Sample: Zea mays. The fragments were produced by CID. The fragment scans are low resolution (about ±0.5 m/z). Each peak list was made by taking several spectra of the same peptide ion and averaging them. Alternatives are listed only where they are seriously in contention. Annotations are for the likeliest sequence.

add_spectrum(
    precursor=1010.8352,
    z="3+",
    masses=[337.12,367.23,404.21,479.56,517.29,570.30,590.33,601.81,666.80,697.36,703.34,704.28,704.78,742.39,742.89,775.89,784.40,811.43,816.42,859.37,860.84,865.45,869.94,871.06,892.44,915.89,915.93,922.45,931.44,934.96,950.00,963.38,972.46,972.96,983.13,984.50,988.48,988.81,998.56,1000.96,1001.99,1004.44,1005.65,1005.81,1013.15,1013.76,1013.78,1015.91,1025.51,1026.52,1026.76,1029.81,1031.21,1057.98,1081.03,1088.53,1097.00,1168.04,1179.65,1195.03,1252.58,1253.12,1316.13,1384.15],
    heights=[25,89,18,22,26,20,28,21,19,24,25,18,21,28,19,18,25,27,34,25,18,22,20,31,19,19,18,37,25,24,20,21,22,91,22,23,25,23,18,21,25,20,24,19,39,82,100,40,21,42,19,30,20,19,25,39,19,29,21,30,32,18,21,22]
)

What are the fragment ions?
- 367.23: b4
- 404.21: y4
- 517.29: y5
- 697.36: b7
- 703.34: y7
- 784.40: b8
- 816.42: y8
- 859.37: b16++
- 915.89: b17++ or y26-H2O+++
- 972.46: b18++
- 984.50: b10
- 1000.96: b19++
- 1057.98: b20++
- 1081.03: y20++
- 1088.53: y11
- 1168.04: y22++
- 1252.58: y24++

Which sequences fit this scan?
APVVC(+57.02)GISSLGYDHMEILGNTLGEIAGEK
Match confidence: near certain, 99%

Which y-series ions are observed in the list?
y4, y5, y7, y8, y11, y20, y22 and y24.

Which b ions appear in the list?
b4, b7, b8, b10, b16, b18, b19 and b20.

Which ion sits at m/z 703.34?
m/z 703.34 corresponds to y7, i.e. the last 7 residues (GEIAGEK), charge 1+.